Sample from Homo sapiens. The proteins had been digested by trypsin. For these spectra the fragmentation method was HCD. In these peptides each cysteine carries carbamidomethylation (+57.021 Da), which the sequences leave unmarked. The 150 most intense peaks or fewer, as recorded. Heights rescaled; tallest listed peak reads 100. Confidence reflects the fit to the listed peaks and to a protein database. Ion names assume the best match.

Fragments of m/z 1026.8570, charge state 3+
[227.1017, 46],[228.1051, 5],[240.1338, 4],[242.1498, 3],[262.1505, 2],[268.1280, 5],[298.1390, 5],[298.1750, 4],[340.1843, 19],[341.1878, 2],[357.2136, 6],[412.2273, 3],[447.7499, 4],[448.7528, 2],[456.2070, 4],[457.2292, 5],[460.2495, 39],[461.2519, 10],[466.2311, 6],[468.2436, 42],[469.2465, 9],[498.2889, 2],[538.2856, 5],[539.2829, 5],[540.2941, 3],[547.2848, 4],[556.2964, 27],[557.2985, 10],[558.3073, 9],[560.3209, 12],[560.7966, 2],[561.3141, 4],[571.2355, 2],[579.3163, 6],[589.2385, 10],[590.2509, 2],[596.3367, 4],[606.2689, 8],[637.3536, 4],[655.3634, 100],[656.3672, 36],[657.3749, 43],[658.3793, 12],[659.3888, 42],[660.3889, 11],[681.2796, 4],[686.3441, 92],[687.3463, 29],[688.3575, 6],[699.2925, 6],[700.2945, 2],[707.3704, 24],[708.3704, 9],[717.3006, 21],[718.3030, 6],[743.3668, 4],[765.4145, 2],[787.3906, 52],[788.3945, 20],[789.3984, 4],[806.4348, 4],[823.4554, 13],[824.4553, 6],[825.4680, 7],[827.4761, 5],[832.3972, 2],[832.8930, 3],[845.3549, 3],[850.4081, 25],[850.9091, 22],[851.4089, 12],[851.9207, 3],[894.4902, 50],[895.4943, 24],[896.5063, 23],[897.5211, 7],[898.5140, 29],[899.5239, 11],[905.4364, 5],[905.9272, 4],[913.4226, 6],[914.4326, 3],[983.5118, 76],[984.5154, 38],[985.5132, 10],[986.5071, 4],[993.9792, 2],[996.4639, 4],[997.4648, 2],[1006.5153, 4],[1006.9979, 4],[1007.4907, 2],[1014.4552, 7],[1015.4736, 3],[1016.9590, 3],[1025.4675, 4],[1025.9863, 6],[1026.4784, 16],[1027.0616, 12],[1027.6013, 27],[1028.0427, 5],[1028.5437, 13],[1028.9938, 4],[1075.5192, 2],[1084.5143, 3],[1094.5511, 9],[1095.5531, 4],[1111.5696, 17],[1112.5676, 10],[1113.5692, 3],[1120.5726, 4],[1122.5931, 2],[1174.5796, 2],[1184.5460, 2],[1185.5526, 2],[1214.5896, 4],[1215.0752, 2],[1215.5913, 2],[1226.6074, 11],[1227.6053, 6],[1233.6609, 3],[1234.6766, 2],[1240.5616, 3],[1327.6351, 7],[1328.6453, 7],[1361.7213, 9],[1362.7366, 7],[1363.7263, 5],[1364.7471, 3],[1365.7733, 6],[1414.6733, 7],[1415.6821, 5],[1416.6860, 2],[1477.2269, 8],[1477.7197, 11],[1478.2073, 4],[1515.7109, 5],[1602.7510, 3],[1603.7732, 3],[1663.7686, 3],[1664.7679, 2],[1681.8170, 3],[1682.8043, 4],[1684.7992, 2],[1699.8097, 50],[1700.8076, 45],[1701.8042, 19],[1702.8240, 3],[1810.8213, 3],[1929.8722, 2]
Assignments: 262.1505 y2, 460.2495 y4, 707.3704 y13^2, 461.2519 y4+i
Potential peptides:
#1 TPETVVPTAPELQISTSTDQPVTPKPTSR with an M+1 precursor: doubtful
#2 TPETVVPTAPELQ(deam)ISTSTDQPVTPKPTSR: doubtful
#3 MHIHSTNEVTRIYNVIGTLRGAVEPDR: doubtful